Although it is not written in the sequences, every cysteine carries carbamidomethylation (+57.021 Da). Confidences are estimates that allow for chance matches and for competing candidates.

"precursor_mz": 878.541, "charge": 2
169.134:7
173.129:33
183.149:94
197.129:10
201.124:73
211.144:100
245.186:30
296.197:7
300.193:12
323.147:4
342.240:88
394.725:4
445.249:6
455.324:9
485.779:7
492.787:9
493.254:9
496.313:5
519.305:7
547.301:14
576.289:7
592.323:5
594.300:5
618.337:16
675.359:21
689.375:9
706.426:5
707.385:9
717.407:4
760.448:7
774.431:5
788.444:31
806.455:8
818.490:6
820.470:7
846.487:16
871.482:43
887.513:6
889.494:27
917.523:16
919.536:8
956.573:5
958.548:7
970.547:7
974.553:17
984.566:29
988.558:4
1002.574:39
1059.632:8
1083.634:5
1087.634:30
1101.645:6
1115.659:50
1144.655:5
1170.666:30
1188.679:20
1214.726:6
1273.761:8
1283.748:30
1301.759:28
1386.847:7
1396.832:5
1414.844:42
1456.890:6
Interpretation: TVVPVVGGHAGITIIPLL, 0.99
Formula: C83H142N20O21
Calculated monoisotopic mass: 1755.0658 Da
Share of listed intensity explained: 64%
Backbone bonds with an ion: 11 of 17
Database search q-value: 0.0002
From protein: Malate dehydrogenase, mitochondrial (mdh-2, O02640)
Taxon: Caenorhabditis elegans
Residues whose order the peaks leave open: T1-V2, P4-V5, V6-H9
Peak labels:
245.186,y_2
342.240,y_3
455.324,y_4
1456.890,y_15
201.124,b_2
300.193,b_3
496.313,b_5
846.487,b_9
917.523,b_10
974.553,b_11
1087.634,b_12
1188.679,b_13
1301.759,b_14
1414.844,b_15
1170.666,b_13-H2O
1283.748,b_14-H2O
1396.832,b_15-H2O
173.129,a_2
818.490,a_9
1059.632,a_12
1273.761,a_14
1386.847,a_15
169.134,internal VP-CO
183.149,internal IP-CO
197.129,internal VP
211.144,internal IP
296.197,internal VVP
323.147,internal GGHA
547.301,internal PVVGGH

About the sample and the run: The sample was taken from Caenorhabditis elegans. Protein digestion was performed with chymotrypsin.